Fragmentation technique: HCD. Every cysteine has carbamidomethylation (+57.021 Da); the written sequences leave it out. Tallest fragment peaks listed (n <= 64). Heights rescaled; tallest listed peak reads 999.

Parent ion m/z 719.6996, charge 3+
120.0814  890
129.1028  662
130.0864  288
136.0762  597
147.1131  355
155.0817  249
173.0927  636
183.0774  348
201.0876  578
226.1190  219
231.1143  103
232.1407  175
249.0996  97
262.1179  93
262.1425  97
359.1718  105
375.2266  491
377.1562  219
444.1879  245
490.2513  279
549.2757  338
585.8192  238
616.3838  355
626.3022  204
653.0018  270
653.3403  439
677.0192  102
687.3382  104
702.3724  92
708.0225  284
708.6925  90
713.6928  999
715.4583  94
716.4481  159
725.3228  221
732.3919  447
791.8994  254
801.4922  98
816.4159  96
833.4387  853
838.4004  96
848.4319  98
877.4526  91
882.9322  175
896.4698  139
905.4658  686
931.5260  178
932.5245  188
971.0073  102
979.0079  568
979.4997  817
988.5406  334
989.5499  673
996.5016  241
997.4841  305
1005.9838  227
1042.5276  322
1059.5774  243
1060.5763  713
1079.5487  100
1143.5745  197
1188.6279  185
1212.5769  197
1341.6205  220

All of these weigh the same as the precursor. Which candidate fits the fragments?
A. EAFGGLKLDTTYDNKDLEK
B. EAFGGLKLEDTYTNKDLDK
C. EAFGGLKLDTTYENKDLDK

B, i.e. EAFGGLKLEDTYTNKDLDK. b and y ions that find a matching peak: 8 for A, 15 for B and 12 for C.

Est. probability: 0.99
Peak annotations:
147.11,y1
262.14,y2
375.23,y3
490.25,y4
732.39,y6
833.44,y7
996.50,y8
549.28,y9 2+
1212.58,y10
1341.62,y11
791.90,y13 2+
905.47,y16 2+
979.01,y17 2+
653.00,y17 3+
201.09,b2
1005.98,b18 2+
129.10,y1-H2O
130.09,y1-NH3
816.42,y7-NH3
1079.55,y9-H2O
896.47,y16-H2O 2+
183.08,b2-H2O
444.19,b5-H2O
1042.53,b10-H2O
1143.57,b11-H2O
882.93,b16-H2O 2+
997.48,b18-NH3 2+
173.09,a2
713.69,parent-H2O 3+
262.12,internal FGG
120.08,imm F
136.08,imm Y
653.34,y17 3+ isotope